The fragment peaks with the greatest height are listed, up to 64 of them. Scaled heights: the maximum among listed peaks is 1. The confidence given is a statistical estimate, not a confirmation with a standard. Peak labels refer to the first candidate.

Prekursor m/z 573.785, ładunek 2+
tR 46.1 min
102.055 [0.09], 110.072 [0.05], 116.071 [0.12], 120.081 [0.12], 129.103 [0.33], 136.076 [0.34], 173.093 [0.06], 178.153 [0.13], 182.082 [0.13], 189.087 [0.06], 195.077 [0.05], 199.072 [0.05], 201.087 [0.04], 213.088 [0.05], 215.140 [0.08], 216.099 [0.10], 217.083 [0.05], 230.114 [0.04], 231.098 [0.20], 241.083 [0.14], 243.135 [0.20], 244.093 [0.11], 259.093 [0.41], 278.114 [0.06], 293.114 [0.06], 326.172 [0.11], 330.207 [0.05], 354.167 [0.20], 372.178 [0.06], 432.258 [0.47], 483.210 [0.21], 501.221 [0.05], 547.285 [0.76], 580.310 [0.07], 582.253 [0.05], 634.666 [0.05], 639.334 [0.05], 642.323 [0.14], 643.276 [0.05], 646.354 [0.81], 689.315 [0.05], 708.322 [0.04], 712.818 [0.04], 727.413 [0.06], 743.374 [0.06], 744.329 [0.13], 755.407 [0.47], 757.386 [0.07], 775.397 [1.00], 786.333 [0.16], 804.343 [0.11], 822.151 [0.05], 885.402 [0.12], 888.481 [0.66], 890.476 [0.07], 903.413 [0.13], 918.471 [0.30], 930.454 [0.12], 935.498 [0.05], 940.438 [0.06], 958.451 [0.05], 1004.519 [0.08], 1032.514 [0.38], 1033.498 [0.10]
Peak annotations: 432.26 y4, 547.29 y5, 646.35 y6, 775.40 y7, 888.48 y8, 259.09 b2, 372.18 b3, 501.22 b4, 958.45 b8, 757.39 y7-H2O, 241.08 b2-H2O, 354.17 b3-H2O, 483.21 b4-H2O, 940.44 b8-H2O, 102.06 a1, 231.10 a2, 930.45 a8, 215.14 int EI-CO, 243.14 int EI
Interpretation: EEIEVDSRVA [0.99]
PTMs: none
Matched intensity: 53%
Bonds covered: 6 of 9
Organism: Homo sapiens
Precursor neutral mass: 1145.555 Da
Order not shown by the fragments: S7-R8, V9-A10

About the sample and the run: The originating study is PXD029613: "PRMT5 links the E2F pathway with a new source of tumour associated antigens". The sample was taken from Homo sapiens. Sample conditions: strain: HCT116; material: colon cancer cells. There was no protease digestion in this experiment. Note that the instrument was Orbitrap Fusion Lumos.